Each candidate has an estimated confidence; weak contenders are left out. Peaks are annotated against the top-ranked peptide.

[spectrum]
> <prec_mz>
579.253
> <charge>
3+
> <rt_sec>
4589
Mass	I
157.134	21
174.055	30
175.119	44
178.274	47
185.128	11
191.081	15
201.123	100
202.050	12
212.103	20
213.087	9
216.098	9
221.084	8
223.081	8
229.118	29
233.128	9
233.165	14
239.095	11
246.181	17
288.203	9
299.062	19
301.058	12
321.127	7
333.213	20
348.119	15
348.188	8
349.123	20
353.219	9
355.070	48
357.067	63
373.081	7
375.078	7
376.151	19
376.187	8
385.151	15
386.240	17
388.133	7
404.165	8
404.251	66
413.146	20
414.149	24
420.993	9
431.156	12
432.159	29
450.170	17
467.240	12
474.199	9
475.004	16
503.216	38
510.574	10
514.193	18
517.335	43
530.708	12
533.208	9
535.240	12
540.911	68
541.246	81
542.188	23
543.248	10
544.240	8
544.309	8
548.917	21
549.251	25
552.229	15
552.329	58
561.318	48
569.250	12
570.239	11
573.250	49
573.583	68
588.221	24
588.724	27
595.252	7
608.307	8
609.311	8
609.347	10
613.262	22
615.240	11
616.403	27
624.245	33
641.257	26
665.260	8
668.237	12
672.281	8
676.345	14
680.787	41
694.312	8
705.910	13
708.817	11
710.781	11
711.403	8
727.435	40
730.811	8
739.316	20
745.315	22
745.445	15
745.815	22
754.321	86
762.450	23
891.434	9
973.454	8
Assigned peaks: no ion series assigned
Candidate: not identified
Measured neutral mass: 1734.737 Da

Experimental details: Enzyme used for proteolysis: trypsin. Analysis was carried out on Orbitrap Fusion Lumos.